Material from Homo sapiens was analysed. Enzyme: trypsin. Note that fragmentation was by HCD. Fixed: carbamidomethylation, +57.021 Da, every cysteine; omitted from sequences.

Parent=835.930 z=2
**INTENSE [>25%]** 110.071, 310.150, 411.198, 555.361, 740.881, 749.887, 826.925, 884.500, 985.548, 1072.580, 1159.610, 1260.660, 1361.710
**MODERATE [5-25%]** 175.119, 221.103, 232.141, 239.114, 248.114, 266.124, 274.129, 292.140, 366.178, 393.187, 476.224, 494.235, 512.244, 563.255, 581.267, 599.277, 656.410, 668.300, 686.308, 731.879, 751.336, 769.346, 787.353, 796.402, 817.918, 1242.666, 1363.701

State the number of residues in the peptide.
16 residues.

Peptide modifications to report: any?
No, nothing to report.

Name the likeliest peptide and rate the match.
{"ATHTTSSTPMTPLLGR": "99%"}

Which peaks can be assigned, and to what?
110.071	imm. H
175.119	y1
221.103	int TH-H2O
232.141	y2
239.114	int TH
292.140	b3-H2O
310.150	b3
393.187	b4-H2O
411.198	b4
494.235	b5-H2O
512.244	b5
555.361	y5
581.267	b6-H2O
599.277	b6
656.410	y6
668.300	b7-H2O
686.308	b7
740.881	y14-H2O++
749.887	y14++
769.346	b8-H2O
787.353	b8
826.925	precursor-H2O++
884.500	y8
985.548	y9
1072.580	y10
1159.610	y11
1260.660	y12
1361.710	y13

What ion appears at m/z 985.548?
m/z 985.548 = y9; the last 9 residues (TPMTPLLGR), charge 1+.

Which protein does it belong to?
Voltage-dependent L-type calcium channel subunit beta-4 (CACNB4, O00305), residues 401 to 416.

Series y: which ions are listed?
y1, y2, y5, y6, y8, y9, y10, y11, y12, y13 and y14.